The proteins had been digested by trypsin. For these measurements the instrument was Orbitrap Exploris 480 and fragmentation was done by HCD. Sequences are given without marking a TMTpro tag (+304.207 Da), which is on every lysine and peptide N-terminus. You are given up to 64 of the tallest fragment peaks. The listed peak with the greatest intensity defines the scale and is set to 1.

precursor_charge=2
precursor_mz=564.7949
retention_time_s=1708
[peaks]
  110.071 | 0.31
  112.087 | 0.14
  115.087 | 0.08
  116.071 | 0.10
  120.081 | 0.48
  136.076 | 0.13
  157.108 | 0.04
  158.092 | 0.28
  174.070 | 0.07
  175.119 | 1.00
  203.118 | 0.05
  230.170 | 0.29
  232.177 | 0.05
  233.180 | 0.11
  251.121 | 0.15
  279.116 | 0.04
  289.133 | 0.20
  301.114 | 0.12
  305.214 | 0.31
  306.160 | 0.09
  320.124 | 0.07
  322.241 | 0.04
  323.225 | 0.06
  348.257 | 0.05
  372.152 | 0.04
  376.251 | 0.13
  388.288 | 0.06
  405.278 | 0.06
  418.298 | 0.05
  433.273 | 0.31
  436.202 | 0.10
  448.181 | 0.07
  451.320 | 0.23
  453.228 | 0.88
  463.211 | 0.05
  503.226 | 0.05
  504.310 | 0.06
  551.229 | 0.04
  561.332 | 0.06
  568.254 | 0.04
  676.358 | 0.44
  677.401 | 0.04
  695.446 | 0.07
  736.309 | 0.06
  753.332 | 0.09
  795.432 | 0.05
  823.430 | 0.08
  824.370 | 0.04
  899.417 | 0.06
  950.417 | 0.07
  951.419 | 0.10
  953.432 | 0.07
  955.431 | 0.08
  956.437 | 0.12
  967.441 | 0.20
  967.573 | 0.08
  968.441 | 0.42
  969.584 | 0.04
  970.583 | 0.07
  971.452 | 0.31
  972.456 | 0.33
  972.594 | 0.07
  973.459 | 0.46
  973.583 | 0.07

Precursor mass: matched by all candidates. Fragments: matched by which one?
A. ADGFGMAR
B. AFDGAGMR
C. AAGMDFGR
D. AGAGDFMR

D, which is AGAGDFMR. Matched b and y ion counts: 3 for A, 5 for B, 4 for C and 11 for D.

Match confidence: 99%
Fragment matches: y1+ +R = 175.12 | y2+ +M = 306.16 | y3+ +F = 453.23 | y4+ +D = 568.25 | y7+ +GAG = 753.33 | b1+ +A = 376.25 | b2+ +G = 433.27 | b3+ +A = 504.31 | b4+ +G = 561.33 | b5+ +D = 676.36 | b6+ +F = 823.43 | y1-H2O+ = 157.11 | y1-NH3+ = 158.09 | y2-NH3+ = 289.13 | y3-NH3+ = 436.20 | y4-NH3+ = 551.23 | y7-NH3+ = 736.31 | a1+ = 348.26 | a2+ = 405.28 | a6+ = 795.43 | internal-FM-CO = 251.12 | internal-FM = 279.12 | internal-GAGD = 301.11 | internal-GDF = 320.12 | R-NH3 immonium = 112.09 | F immonium = 120.08 | intact tag = 305.21